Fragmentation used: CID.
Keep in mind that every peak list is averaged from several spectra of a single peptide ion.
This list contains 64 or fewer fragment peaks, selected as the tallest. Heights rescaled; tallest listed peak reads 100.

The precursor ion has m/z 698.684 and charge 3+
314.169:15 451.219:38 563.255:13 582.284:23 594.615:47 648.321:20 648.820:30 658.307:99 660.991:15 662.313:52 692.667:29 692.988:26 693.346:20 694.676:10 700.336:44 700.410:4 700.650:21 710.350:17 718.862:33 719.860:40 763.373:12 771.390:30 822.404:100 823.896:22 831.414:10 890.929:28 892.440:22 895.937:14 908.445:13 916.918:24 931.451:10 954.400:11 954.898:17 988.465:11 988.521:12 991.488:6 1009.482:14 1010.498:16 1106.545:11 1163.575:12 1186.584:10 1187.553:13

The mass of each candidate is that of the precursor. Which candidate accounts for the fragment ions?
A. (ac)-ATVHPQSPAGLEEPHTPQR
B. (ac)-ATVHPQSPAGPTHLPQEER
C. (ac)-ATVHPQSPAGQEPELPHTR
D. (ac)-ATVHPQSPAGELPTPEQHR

It is B, (ac)-ATVHPQSPAGPTHLPQEER. Per candidate, the matched b and y ions number 10 for A, 19 for B, 10 for C and 10 for D.

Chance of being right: 0.99
Fragment matches:
mz,ion
314.169,b3
451.219,b4
582.284,y10²⁺
658.307,y5
660.991,y18³⁺
662.313,b13²⁺
692.667,precursor-H2O³⁺
692.988,precursor-NH3³⁺
710.350,b14-NH3²⁺
718.862,b14²⁺
763.373,b7
771.390,y6
822.404,y15²⁺
831.414,b16²⁺
890.929,y16²⁺
895.937,b17²⁺
908.445,y7
931.451,b9
988.465,b10
991.488,y8-H2O
1009.482,y8
1010.498,y8+i
1106.545,y9
1163.575,y10
1186.584,b12